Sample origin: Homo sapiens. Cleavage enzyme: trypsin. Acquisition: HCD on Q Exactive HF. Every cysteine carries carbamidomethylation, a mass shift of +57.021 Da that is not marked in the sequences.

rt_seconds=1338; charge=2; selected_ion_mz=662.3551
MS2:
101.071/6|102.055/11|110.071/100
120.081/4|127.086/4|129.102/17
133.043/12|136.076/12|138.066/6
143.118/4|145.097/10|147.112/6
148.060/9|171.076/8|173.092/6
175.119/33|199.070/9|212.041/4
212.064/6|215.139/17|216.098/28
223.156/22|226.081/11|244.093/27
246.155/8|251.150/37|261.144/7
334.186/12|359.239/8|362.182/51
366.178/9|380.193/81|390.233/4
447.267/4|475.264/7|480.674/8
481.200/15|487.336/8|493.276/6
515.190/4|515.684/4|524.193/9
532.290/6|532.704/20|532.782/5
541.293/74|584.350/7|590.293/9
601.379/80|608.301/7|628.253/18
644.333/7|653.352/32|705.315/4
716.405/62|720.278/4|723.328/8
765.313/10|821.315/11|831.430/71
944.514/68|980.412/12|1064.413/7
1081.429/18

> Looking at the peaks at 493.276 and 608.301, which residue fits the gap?
The gap amounts to 115.025; the matching residue is aspartate (D) at residue mass 115.027.

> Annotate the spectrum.
175.119 is y1 | 246.155 is y2 | 359.239 is y3 | 487.336 is y4 | 601.379 is y5 | 716.405 is y6 | 831.430 is y7 | 944.514 is y8 | 541.293 is y9 2+ | 380.193 is b3 | 493.276 is b4 | 608.301 is b5 | 723.328 is b6 | 584.350 is y5-NH3 | 532.290 is y9-H2O 2+ | 532.782 is y9-NH3 2+ | 362.182 is b3-H2O | 475.264 is b4-H2O | 590.293 is b5-H2O | 705.315 is b6-H2O | 102.055 is a1 | 215.139 is a2 | 653.352 is precursor-H2O 2+ | 223.156 is internal-LH-CO | 251.150 is internal-LH | 366.178 is internal-HLD | 110.071 is immonium H

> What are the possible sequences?
ELHLDN(+0.98)NKLAR (99%)